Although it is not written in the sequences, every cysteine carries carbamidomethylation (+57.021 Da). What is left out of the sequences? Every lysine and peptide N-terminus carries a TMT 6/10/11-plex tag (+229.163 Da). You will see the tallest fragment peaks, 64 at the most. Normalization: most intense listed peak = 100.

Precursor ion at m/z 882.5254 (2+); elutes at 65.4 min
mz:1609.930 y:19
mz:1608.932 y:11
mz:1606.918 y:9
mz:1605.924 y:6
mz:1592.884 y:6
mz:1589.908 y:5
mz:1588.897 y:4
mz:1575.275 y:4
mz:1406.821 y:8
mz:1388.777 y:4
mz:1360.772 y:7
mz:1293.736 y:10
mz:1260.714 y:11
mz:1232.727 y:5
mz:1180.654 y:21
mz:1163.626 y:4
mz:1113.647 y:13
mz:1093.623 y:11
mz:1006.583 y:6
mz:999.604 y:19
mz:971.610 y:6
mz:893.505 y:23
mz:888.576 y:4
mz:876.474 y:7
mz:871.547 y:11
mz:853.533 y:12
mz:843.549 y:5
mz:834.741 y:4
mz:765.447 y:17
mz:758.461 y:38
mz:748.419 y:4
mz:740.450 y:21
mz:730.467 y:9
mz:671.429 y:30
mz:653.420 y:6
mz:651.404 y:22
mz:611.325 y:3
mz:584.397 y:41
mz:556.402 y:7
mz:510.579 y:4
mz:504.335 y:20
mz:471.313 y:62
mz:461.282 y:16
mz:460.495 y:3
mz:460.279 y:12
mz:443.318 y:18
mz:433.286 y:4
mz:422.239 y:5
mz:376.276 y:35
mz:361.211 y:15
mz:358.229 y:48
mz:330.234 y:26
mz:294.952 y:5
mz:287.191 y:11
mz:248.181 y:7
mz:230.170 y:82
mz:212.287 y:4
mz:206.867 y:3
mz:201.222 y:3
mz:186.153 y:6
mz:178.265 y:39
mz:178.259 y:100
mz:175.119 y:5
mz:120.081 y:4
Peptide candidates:
1. GALLSSIQNFQK	0.99
PTMs: only the fixed ones | Calculated monoisotopic mass: 1763.0347 Da | Precursor mass error: +0.9 ppm | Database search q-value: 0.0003 | Measured neutral mass: 1763.036 Da
Explained peaks:
120.081	imm(F)
230.170	cleaved tag
287.191	b1
330.234	a2
358.229	b2
376.276	y1
443.318	a3
471.313	b3
504.335	y2
556.402	a4
584.397	b4
651.404	y3
653.420	b5-H2O
671.429	b5
730.467	a6
740.450	b6-H2O
748.419	y4-NH3
758.461	b6
765.447	y4
843.549	a7
853.533	b7-H2O
871.547	b7
876.474	y5-NH3
893.505	y5
971.610	a8
999.604	b8
1006.583	y6
1093.623	y7
1113.647	b9
1163.626	y8-NH3
1180.654	y8
1232.727	a10
1260.714	b10
1293.736	y9
1360.772	a11
1388.777	b11
1406.821	y10

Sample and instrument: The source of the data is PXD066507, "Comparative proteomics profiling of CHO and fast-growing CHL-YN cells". Sample organism: Cricetulus griseus. The peptides result from digestion with trypsin. Setup: Orbitrap Fusion Lumos, HCD.